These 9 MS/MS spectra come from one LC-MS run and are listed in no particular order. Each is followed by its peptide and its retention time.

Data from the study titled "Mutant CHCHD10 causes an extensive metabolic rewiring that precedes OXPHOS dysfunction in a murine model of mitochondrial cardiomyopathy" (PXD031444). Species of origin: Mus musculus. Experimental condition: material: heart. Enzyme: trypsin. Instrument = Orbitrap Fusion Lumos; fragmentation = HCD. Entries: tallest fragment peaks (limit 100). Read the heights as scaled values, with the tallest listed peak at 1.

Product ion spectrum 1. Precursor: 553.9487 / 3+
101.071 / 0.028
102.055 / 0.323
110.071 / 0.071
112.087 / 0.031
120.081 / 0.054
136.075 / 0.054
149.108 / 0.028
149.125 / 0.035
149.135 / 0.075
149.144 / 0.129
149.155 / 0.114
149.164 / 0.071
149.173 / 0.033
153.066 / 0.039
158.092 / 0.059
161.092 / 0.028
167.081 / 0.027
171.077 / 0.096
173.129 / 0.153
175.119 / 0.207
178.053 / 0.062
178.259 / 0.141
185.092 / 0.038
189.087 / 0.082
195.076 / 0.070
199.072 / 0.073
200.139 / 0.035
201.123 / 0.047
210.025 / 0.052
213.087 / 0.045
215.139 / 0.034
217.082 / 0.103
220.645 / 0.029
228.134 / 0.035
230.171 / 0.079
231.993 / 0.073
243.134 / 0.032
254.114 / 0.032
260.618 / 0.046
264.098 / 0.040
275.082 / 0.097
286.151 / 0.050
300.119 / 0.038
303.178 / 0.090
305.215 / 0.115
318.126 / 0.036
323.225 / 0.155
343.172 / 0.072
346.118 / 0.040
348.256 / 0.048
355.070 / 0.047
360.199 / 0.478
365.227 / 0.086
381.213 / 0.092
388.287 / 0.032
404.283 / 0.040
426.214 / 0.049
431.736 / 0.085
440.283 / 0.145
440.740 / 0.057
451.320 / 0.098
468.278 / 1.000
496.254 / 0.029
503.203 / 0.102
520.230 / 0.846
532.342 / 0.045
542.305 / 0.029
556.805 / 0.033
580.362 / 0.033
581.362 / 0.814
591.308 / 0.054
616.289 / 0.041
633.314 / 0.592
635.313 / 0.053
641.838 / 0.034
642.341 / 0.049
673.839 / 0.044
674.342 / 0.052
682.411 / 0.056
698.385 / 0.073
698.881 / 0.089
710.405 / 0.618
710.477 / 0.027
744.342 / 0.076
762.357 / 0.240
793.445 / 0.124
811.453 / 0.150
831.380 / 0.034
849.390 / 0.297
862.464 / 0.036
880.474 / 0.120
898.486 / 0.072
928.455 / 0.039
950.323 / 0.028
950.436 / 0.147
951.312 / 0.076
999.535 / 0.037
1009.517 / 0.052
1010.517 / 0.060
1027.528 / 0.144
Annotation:
- 175.119: y1 +R
- 303.178: y3 +GA
- 360.199: y4 +G
- 520.230: y5 +C(+57.02)
- 260.618: y5²⁺
- 633.314: y6 +L
- 762.357: y7 +E
- 849.390: y8 +S
- 950.436: y9 +T
- 468.278: b1 +(+304.21)-Y
- 581.362: b2 +I
- 710.405: b3 +E
- 811.453: b4 +T
- 898.486: b5 +S
- 1027.528: b6 +E
- 158.092: y1-NH3
- 286.151: y3-NH3
- 343.172: y4-NH3
- 503.203: y5-NH3
- 616.289: y6-NH3
- 744.342: y7-H2O
- 831.380: y8-H2O
- 793.445: b4-H2O
- 880.474: b5-H2O
- 1009.517: b6-H2O
- 440.283: a1
- 682.411: a3
- 999.535: a6
- 161.092: int TS-CO
- 171.077: int TS-H2O
- 189.087: int TS
- 199.072: int SE-H2O
- 215.139: int IE-CO
- 217.082: int SE
- 243.134: int IE
- 275.082: int C(+57.02)GG
- 346.118: int C(+57.02)GGA
- 102.055: imm. E
- 112.087: imm. R-NH3
- 136.075: imm. Y
- 305.215: tag ion
- 1010.517: b6-H2O iso1
Matches:
1. (+304.21)-YIETSELC(+57.02)GGAR - 99%
RT (min): 45.2

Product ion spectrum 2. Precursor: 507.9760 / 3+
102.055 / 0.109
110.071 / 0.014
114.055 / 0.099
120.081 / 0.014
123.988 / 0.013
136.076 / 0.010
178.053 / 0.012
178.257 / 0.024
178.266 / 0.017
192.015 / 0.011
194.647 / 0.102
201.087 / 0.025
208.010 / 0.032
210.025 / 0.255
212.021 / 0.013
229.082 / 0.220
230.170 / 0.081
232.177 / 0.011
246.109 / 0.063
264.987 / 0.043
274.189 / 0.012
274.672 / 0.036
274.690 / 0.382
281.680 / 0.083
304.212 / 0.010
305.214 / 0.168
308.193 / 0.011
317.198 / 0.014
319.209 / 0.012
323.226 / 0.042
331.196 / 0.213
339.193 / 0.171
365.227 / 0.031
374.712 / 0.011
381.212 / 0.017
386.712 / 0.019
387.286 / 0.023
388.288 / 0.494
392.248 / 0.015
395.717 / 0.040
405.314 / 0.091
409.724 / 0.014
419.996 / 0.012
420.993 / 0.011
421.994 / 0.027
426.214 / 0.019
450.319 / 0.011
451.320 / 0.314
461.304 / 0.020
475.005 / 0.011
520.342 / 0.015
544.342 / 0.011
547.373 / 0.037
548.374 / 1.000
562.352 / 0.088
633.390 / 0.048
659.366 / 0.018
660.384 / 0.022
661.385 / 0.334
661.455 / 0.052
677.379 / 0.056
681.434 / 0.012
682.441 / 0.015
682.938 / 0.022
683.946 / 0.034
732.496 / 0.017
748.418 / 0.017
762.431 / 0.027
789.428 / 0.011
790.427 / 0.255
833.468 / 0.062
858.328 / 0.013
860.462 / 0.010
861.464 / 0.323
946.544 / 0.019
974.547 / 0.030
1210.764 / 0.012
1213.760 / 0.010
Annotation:
- 451.320: y1 +K(+304.21)
- 548.374: y2 +P
- 274.690: y2²⁺
- 661.455: y3 +L
- 732.496: y4 +A
- 114.055: b1 +(+42.01)-A
- 229.082: b2 +D
- 661.385: b3 +K(+304.21)
- 331.196: b3²⁺
- 790.427: b4 +E
- 395.717: b4²⁺
- 861.464: b5 +A
- 974.547: b6 +L
- 386.712: b4-H2O²⁺
- 201.087: a2
- 633.390: a3
- 762.431: a4
- 833.468: a5
- 544.342: int K(+304.21)E-H2O
- 562.352: int K(+304.21)E
- 659.366: int DK(+304.21)E-H2O
- 677.379: int DK(+304.21)E
- 748.418: int DK(+304.21)EA
- 102.055: imm. E
- 305.214: tag ion
Matches:
1. (+42.01)-ADK(+304.21)EALPK(+304.21) - 99%
RT (min): 39.5

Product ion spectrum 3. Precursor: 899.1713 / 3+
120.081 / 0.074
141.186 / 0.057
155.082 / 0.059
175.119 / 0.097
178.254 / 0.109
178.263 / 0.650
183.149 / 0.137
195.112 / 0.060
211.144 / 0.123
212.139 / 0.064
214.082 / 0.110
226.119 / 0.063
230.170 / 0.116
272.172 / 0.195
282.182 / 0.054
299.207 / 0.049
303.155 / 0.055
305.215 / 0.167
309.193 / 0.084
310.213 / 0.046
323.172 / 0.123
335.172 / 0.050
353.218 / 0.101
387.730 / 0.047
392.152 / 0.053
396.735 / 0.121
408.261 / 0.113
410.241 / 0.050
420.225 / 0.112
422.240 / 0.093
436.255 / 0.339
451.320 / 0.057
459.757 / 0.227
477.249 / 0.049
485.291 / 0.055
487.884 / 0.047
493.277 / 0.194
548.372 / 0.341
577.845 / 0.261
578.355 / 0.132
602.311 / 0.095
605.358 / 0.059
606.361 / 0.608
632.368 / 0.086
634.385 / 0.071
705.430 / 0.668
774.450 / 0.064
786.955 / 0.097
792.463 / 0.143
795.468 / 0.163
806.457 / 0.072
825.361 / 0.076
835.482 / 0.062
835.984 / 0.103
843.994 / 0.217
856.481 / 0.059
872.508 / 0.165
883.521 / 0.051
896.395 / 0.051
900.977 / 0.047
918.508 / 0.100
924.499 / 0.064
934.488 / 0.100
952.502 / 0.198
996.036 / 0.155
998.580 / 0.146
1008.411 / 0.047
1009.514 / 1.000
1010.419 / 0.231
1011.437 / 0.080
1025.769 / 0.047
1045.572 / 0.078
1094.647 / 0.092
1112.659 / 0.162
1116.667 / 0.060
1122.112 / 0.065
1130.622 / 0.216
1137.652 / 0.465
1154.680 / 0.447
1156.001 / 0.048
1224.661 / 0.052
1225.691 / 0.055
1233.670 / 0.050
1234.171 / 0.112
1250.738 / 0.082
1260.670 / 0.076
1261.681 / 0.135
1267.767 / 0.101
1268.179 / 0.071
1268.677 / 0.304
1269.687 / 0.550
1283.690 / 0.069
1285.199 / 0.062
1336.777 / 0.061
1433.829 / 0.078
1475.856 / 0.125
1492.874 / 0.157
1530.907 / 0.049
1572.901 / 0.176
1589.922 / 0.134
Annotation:
- 175.119: y1 +R
- 272.172: y2 +P
- 485.291: y4 +GR
- 632.368: y5 +F
- 1154.680: y10
- 577.845: y10²⁺
- 1267.767: y11 +L
- 634.385: y11²⁺
- 1492.874: y13 +PQ
- 1589.922: y14 +P
- 795.468: y14²⁺
- 843.994: y15²⁺ +P
- 872.508: y16²⁺ +G
- 996.036: y18²⁺ +SC(+57.02)
- 1045.572: y19²⁺ +V
- 1130.622: y21²⁺ +GL
- 436.255: b1 +(+304.21)-M
- 493.277: b2 +G
- 606.361: b3 +L
- 705.430: b4 +V
- 792.463: b5 +S
- 1009.514: b7 +C(+57.02)G
- 856.481: y7-NH3
- 1137.652: y10-NH3
- 1250.738: y11-NH3
- 1475.856: y13-NH3
- 1572.901: y14-NH3
- 786.955: y14-NH3²⁺
- 835.482: y15-NH3²⁺
- 1122.112: y21-NH3²⁺
- 774.450: b5-H2O
- 934.488: b6-H2O
- 408.261: a1
- 155.082: int GP
- 183.149: int LP-CO
- 195.112: int PP
- 211.144: int LP
- 226.119: int PQ
- 282.182: int PLA
- 323.172: int PPQ
- 410.241: int PLAQ
- 420.225: int PPPQ
- 120.081: imm. F
- 305.215: tag ion
- 835.984: y15-NH3²⁺ iso1
Matches:
1. (+304.21)-MGLVSC(+57.02)GPPPQLPLAQIFGRPR - 99%
RT (min): 100.6

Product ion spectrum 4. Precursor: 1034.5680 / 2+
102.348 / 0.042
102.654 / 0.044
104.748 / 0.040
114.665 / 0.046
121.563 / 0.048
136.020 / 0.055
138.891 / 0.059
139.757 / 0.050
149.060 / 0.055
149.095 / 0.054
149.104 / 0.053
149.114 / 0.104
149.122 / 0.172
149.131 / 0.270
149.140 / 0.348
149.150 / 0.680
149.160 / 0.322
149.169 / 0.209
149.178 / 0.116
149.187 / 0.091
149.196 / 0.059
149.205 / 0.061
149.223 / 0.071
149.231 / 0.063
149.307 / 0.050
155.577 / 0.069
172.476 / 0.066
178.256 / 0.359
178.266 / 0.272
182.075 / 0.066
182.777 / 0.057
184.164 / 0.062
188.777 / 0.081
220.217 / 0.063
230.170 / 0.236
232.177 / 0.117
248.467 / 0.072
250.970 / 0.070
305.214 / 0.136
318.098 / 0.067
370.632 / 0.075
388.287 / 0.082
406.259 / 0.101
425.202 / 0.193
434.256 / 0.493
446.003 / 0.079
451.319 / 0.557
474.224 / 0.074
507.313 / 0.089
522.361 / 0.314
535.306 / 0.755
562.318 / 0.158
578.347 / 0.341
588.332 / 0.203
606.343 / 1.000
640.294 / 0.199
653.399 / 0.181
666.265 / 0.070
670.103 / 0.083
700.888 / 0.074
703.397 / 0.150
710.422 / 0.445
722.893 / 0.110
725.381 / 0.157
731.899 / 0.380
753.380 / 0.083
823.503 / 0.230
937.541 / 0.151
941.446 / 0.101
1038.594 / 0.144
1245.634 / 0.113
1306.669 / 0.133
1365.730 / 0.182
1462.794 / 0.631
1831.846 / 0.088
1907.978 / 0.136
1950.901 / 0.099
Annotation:
- 451.319: y1 +K(+304.21)
- 522.361: y2 +A
- 653.399: y3 +M
- 710.422: y4 +G
- 823.503: y5 +L
- 937.541: y6 +N
- 1038.594: y7 +T
- 1365.730: y10 +PTE
- 1462.794: y11 +P
- 731.899: y11²⁺
- 434.256: b1 +(+304.21)-E
- 535.306: b2 +T
- 606.343: b3 +A
- 703.397: b4 +P
- 1245.634: b9
- 722.893: y11-H2O²⁺
- 588.332: b3-H2O
- 406.259: a1
- 507.313: a2
- 578.347: a3
- 425.202: int PPTE
- 640.294: int PPTETN
- 305.214: tag ion
Matches:
1. (+304.21)-ETAPPTETNLGMAK(+304.21) - 99%
RT (min): 47.8

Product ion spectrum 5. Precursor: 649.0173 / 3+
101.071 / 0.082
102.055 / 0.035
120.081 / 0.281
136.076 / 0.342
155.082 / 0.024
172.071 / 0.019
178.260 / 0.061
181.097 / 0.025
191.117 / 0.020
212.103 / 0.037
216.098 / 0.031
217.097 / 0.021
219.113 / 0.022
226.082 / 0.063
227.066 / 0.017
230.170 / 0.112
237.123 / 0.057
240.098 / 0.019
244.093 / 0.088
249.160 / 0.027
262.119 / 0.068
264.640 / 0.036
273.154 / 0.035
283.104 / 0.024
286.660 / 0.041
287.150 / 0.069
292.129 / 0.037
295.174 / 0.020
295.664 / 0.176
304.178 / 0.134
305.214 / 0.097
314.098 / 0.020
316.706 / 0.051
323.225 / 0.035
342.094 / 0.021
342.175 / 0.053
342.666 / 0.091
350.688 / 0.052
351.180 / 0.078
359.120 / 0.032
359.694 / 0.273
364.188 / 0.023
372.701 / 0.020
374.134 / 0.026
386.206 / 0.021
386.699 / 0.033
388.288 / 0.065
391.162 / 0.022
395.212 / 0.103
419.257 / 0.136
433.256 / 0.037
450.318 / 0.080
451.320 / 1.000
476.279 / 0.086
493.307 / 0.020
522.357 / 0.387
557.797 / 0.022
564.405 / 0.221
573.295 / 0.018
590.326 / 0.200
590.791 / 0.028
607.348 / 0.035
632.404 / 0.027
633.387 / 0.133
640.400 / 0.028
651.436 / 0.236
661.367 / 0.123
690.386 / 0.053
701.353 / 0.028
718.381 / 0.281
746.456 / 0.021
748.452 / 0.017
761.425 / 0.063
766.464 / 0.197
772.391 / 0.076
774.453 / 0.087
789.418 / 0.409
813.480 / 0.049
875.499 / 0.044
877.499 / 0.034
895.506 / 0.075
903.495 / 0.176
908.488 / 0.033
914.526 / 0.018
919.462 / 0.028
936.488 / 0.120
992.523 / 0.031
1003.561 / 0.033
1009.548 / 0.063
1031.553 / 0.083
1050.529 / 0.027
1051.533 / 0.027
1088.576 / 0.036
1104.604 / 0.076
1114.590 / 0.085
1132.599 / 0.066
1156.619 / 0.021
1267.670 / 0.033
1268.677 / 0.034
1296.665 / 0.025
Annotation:
- 451.320: y1 +K(+304.21)
- 564.405: y2 +L
- 651.436: y3 +S
- 766.464: y4 +D
- 895.506: y5 +E
- 1009.548: y6 +N
- 1156.619: y7 +F
- 419.257: b1 +(+304.21)-N
- 476.279: b2 +G
- 590.326: b3 +N
- 718.381: b4 +Q
- 789.418: b5 +A
- 936.488: b6 +F
- 1050.529: b7 +N
- 748.452: y4-H2O
- 877.499: y5-H2O
- 992.523: y6-NH3
- 573.295: b3-NH3
- 701.353: b4-NH3
- 772.391: b5-NH3
- 919.462: b6-NH3
- 690.386: a4
- 761.425: a5
- 908.488: a6
- 172.071: int GN
- 191.117: int AF-CO
- 216.098: int NE-CO
- 219.113: int AF
- 226.082: int NE-H2O
- 244.093: int NE
- 262.119: int FN
- 359.120: int NED
- 391.162: int FNE
- 101.071: imm. Q
- 102.055: imm. E
- 120.081: imm. F
- 305.214: tag ion
- 1051.533: b7 iso1
Matches:
1. (+304.21)-NGNQAFNEDSLK(+304.21) - 99%
RT (min): 44.1

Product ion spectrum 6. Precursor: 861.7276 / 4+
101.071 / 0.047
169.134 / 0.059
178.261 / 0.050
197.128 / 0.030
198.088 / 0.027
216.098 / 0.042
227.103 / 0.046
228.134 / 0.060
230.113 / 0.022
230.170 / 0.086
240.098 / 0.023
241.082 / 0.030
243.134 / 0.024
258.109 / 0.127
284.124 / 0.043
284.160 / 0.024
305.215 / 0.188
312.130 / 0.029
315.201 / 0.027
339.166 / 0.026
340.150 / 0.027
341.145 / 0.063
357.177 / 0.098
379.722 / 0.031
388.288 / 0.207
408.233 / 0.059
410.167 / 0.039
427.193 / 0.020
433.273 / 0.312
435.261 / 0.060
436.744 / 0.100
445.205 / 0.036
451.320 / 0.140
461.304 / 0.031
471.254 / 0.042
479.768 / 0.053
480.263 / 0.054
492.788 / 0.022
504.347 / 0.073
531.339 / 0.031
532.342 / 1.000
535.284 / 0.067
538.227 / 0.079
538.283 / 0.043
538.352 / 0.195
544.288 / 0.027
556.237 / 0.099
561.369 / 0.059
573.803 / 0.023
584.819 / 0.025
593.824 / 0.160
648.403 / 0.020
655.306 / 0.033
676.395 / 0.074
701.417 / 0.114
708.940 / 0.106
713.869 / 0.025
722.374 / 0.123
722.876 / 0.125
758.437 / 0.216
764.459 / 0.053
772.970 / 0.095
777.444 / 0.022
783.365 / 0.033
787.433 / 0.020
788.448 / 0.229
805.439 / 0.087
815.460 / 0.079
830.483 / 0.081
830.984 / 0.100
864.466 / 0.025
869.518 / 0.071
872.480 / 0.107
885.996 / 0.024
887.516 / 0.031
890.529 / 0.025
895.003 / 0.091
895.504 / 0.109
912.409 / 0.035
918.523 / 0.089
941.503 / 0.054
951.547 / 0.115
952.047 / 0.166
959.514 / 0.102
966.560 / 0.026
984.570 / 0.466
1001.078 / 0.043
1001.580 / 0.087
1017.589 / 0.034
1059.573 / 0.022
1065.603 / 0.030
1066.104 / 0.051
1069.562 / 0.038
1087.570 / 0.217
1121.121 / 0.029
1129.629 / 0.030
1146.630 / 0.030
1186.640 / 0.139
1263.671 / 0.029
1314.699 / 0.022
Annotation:
- 451.320: y1 +K(+304.21)
- 538.352: y2 +S
- 701.417: y3 +Y
- 788.448: y4 +S
- 887.516: y5 +V
- 984.570: y6 +P
- 492.788: y6²⁺
- 708.940: y7²⁺ +K(+304.21)
- 772.970: y8²⁺ +Q
- 830.483: y9²⁺ +D
- 895.003: y10²⁺ +E
- 951.547: y11²⁺ +L
- 1001.078: y12²⁺ +V
- 1065.603: y13²⁺ +E
- 1129.629: y14²⁺ +Q
- 433.273: b1 +(+304.21)-Q
- 532.342: b2 +V
- 758.437: b4 +PE
- 815.460: b5 +G
- 872.480: b6 +G
- 959.514: b7 +S
- 1087.570: b8 +Q
- 1186.640: b9 +V
- 1314.699: b10 +Q
- 435.261: y5-H2O²⁺
- 966.560: y6-H2O
- 764.459: y8-NH3²⁺
- 885.996: y10-H2O²⁺
- 1121.121: y14-NH3²⁺
- 941.503: b7-H2O
- 1069.562: b8-H2O
- 504.347: a2
- 1059.573: a8
- 169.134: int VP-CO
- 197.128: int VP
- 198.088: int SQ-H2O
- 216.098: int SQ
- 227.103: int PE
- 228.134: int QV
- 230.113: int QE-CO
- 240.098: int QE-H2O
- 243.134: int LE
- 258.109: int QE
- 284.124: int PEG
- 284.160: int PVS
- 339.166: int VQE-H2O
- 341.145: int PEGG
- 357.177: int VQE
- 556.237: int PEGGSQ
- 561.369: int QK(+304.21)
- 676.395: int DQK(+304.21)
- 805.439: int EDQK(+304.21)
- 101.071: imm. Q
- 305.215: tag ion
- 830.984: y9²⁺ iso1
- 895.504: y10²⁺ iso1
- 952.047: y11²⁺ iso1
- 1001.580: y12²⁺ iso1
- 1066.104: y13²⁺ iso1
Matches:
1. (+304.21)-QVPEGGSQVQEVLEDQK(+304.21)PVSYSK(+304.21) - 99%
RT (min): 64.8

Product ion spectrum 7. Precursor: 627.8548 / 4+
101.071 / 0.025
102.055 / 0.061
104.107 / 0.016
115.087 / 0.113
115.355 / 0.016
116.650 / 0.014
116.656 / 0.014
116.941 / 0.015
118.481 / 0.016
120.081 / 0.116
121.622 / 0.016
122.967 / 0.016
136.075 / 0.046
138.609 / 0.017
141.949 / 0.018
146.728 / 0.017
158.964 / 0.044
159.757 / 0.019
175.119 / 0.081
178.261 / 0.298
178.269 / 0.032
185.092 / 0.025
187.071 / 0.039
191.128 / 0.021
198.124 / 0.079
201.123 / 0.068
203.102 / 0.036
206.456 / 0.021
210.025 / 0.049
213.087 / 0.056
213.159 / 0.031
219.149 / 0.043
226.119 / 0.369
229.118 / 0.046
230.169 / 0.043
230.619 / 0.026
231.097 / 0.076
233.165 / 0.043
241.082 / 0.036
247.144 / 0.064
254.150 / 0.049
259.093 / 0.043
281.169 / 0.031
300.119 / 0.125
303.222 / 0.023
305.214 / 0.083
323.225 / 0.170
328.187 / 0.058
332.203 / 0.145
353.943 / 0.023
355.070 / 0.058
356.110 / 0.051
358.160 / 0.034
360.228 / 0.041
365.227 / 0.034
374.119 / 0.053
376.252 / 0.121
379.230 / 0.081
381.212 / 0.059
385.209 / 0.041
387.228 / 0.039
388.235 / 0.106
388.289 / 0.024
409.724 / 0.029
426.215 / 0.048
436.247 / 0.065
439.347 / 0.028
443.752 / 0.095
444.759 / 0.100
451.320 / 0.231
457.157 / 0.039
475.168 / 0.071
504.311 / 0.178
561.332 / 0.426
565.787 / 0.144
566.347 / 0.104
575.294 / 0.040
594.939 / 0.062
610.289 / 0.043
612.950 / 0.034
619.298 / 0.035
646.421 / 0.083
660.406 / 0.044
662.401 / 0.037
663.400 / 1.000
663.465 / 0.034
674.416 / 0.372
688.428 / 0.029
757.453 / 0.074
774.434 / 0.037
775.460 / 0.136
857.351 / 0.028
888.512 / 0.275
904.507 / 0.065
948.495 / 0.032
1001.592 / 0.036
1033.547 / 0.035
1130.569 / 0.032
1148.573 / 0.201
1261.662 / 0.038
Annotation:
- 451.320: y1 +K(+304.21)
- 566.347: y2 +D
- 663.400: y3 +P
- 332.203: y3²⁺
- 888.512: y5 +PQ
- 444.759: y5²⁺
- 1001.592: y6 +L
- 376.252: b1 +(+304.21)-A
- 504.311: b2 +Q
- 561.332: b3 +G
- 674.416: b4 +L
- 775.460: b5 +T
- 904.507: b6 +E
- 1033.547: b7 +E
- 1148.573: b8 +D
- 1261.662: b9 +I
- 774.434: y4-NH3
- 387.228: y4-H2O²⁺
- 436.247: y5-NH3²⁺
- 757.453: b5-H2O
- 1130.569: b8-H2O
- 646.421: a4
- 185.092: int PD-CO
- 198.124: int PQ-CO
- 201.123: int DI-CO
- 203.102: int TE-CO
- 213.087: int PD
- 213.159: int IV
- 219.149: int VF-CO
- 226.119: int PQ
- 229.118: int DI
- 231.097: int TE
- 241.082: int EE-H2O
- 247.144: int VF
- 259.093: int EE
- 328.187: int DIV
- 356.110: int EED-H2O
- 358.160: int EDI
- 360.228: int IVF
- 374.119: int EED
- 475.168: int TEED
- 101.071: imm. Q
- 102.055: imm. E
- 120.081: imm. F
- 305.214: tag ion
Matches:
1. (+304.21)-AQGLTEEDIVFLPQPDK(+304.21) - 99%
RT (min): 85.2

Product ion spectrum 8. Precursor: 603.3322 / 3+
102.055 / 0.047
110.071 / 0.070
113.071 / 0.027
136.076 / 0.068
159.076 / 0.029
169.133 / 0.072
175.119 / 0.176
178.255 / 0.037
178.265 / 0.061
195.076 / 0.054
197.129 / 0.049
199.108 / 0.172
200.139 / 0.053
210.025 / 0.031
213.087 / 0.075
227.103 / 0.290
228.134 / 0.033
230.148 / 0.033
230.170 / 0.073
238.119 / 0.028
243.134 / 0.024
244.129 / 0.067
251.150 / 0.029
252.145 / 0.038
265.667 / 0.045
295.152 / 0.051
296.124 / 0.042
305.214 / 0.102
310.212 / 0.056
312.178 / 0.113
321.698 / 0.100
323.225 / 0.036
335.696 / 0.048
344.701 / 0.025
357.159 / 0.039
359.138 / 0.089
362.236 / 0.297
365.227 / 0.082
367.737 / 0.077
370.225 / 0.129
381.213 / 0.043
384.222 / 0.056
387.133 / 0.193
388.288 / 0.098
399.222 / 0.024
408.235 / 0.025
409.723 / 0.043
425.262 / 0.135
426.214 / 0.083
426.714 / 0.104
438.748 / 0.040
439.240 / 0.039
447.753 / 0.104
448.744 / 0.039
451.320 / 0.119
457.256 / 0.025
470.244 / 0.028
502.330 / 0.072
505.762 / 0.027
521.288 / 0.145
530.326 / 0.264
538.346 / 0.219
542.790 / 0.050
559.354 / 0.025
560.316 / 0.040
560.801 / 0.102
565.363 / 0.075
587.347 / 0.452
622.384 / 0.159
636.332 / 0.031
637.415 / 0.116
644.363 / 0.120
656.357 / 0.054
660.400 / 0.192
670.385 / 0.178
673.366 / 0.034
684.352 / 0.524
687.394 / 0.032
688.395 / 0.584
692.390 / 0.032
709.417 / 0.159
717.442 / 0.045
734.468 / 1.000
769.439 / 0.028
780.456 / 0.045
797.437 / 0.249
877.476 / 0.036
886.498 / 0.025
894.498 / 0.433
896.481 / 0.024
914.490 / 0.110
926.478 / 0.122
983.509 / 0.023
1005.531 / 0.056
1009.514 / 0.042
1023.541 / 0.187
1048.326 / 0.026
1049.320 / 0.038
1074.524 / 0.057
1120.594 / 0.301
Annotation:
- 175.119: y1 +R
- 312.178: y2 +H
- 425.262: y3 +I
- 538.346: y4 +L
- 637.415: y5 +V
- 734.468: y6 +P
- 367.737: y6²⁺
- 894.498: y7 +C(+57.02)
- 447.753: y7²⁺
- 1023.541: y8 +E
- 1120.594: y9 +P
- 560.801: y9²⁺
- 362.236: b1 +(+304.21)-G
- 530.326: b3 +PA
- 587.347: b4 +G
- 688.395: b5 +T
- 914.490: b7 +PE
- 1074.524: b8 +C(+57.02)
- 295.152: y2-NH3
- 408.235: y3-NH3
- 717.442: y6-NH3
- 877.476: y7-NH3
- 439.240: y7-NH3²⁺
- 1005.531: y8-H2O
- 670.385: b5-H2O
- 896.481: b7-H2O
- 502.330: a3
- 559.354: a4
- 660.400: a5
- 886.498: a7
- 159.076: int GT
- 169.133: int PV-CO
- 197.129: int PV
- 199.108: int TP
- 227.103: int PE
- 251.150: int IH
- 310.212: int PVL
- 357.159: int C(+57.02)PV
- 387.133: int PEC(+57.02)
- 470.244: int C(+57.02)PVL
- 102.055: imm. E
- 110.071: imm. H
- 305.214: tag ion
Matches:
1. (+304.21)-GPAGTPEC(+57.02)PVLIHR - 99%
Looks chimeric with: (+304.21)-SEYIETASGNK(+304.21), 3+, precursor 603.00. Ions: y1 451.320, b2 521.288, y2 565.363, y3 622.384, b3 684.352, y4 709.417, y5 780.456, b4 797.437, b5 926.478
RT (min): 38.1

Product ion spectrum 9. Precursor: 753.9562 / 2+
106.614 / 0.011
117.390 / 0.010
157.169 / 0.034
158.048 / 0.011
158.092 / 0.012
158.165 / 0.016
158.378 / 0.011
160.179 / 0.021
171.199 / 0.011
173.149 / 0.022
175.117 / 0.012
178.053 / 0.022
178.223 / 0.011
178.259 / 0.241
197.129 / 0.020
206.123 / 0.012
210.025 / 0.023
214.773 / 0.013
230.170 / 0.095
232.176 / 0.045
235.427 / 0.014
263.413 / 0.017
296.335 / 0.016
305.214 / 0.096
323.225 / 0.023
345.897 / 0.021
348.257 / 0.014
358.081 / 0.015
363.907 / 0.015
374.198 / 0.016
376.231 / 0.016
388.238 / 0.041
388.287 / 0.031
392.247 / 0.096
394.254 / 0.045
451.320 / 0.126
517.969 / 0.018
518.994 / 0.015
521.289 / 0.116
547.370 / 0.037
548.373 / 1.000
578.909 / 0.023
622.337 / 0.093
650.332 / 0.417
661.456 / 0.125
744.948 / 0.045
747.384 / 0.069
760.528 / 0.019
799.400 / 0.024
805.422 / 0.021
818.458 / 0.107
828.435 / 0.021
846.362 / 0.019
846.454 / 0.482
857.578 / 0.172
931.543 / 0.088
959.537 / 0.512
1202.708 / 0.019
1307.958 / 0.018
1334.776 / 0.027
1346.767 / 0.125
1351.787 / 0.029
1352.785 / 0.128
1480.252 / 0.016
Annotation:
- 451.320: y1 +K(+304.21)
- 548.373: y2 +P
- 661.456: y3 +I
- 760.528: y4 +V
- 857.578: y5 +P
- 392.247: b1 +(+304.21)-S
- 521.289: b2 +E
- 650.332: b3 +E
- 747.384: b4 +P
- 846.454: b5 +V
- 959.537: b6 +I
- 828.435: b5-H2O
- 622.337: a3
- 818.458: a5
- 931.543: a6
- 744.948: prec-H2O²⁺
- 197.129: int PV
- 305.214: tag ion
Matches:
1. (+304.21)-SEEPVIPK(+304.21) - 99%
RT (min): 44.7